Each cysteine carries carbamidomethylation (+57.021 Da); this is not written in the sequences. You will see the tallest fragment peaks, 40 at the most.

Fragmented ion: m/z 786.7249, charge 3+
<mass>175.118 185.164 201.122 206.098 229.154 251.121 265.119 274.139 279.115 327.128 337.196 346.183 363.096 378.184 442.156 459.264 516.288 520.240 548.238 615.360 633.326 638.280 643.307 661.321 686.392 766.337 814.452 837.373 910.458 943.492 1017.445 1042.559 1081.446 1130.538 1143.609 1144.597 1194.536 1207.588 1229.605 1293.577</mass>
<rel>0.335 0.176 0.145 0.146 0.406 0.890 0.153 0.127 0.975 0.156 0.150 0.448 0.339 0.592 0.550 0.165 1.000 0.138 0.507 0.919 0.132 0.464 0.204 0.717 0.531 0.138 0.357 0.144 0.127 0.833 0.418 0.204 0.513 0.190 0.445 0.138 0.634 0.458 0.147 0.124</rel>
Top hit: IASM[Oxidation]EIPNDDITVEQAVGLGNR, 0.99
Mods: oxidation on M4
Precursor error: -0.2 ppm
Cleavages seen: 12 of 21
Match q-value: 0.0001
Order not fixed by the main ion series: I1-E5, P7-I11, G20-N21
Fragment matches:
y1 175.118
y3 346.183
y4 459.264
y5 516.288
y6 615.360
y7 686.392
y8 814.452
y9 943.492
y10 1042.559
y11 1143.609
b5 548.238
b6 661.321
b6-H2O 643.307
a5 520.240
a6 633.326
int TV 201.122
int PND 327.128
int PNDD 442.156

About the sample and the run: The digestion used trypsin. The mass spectrometer was Q Exactive Plus.